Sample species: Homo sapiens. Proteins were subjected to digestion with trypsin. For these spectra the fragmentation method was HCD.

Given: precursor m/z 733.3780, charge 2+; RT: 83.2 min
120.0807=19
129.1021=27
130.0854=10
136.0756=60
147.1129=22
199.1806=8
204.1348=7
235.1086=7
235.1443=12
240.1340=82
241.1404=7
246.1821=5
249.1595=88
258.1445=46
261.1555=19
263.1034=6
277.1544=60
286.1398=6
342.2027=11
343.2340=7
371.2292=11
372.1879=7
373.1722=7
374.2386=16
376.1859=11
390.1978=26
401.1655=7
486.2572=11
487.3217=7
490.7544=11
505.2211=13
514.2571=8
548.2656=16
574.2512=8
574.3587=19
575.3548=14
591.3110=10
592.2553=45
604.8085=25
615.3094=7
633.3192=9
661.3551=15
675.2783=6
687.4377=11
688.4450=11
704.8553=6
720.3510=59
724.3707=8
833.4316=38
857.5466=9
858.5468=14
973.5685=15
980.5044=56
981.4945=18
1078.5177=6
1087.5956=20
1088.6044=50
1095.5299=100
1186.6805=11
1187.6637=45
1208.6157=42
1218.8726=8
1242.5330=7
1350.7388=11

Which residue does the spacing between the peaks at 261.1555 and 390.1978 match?
Measured gap 129.0423 versus residue mass 129.0426: a match to glutamate (E).

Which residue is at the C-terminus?
Lysine, written K.

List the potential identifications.
GSLLDFLKSDEGGK (confidence 0.99)

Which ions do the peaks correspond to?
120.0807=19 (immonium F)
129.1021=27 (y1-H2O)
130.0854=10 (y1-NH3)
136.0756=60 (unassigned)
147.1129=22 (y1)
199.1806=8 (unassigned)
204.1348=7 (y2)
235.1086=7 (DF-CO internal)
235.1443=12 (unassigned)
240.1340=82 (b3-H2O)
241.1404=7 (unassigned)
246.1821=5 (unassigned)
249.1595=88 (unassigned)
258.1445=46 (b3)
261.1555=19 (y3)
263.1034=6 (DF internal)
277.1544=60 (unassigned)
286.1398=6 (unassigned)
342.2027=11 (LLD internal)
343.2340=7 (a4)
371.2292=11 (b4)
372.1879=7 (y4-H2O)
373.1722=7 (y4-NH3)
374.2386=16 (unassigned)
376.1859=11 (LDF internal)
390.1978=26 (y4)
401.1655=7 (unassigned)
486.2572=11 (b5)
487.3217=7 (unassigned)
490.7544=11 (y9 2+)
505.2211=13 (y5)
514.2571=8 (unassigned)
548.2656=16 (y10 2+)
574.2512=8 (y6-H2O)
574.3587=19 (unassigned)
575.3548=14 (unassigned)
591.3110=10 (unassigned)
592.2553=45 (y6)
604.8085=25 (y11 2+)
615.3094=7 (b6-H2O)
633.3192=9 (b6)
661.3551=15 (y12 2+)
675.2783=6 (unassigned)
687.4377=11 (unassigned)
688.4450=11 (unassigned)
704.8553=6 (unassigned)
720.3510=59 (y7)
724.3707=8 (precursor-H2O 2+)
833.4316=38 (y8)
857.5466=9 (unassigned)
858.5468=14 (unassigned)
973.5685=15 (unassigned)
980.5044=56 (y9)
981.4945=18 (unassigned)
1078.5177=6 (y10-NH3)
1087.5956=20 (unassigned)
1088.6044=50 (unassigned)
1095.5299=100 (y10)
1186.6805=11 (unassigned)
1187.6637=45 (unassigned)
1208.6157=42 (y11)
1218.8726=8 (unassigned)
1242.5330=7 (unassigned)
1350.7388=11 (unassigned)

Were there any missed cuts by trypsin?
1, after K8.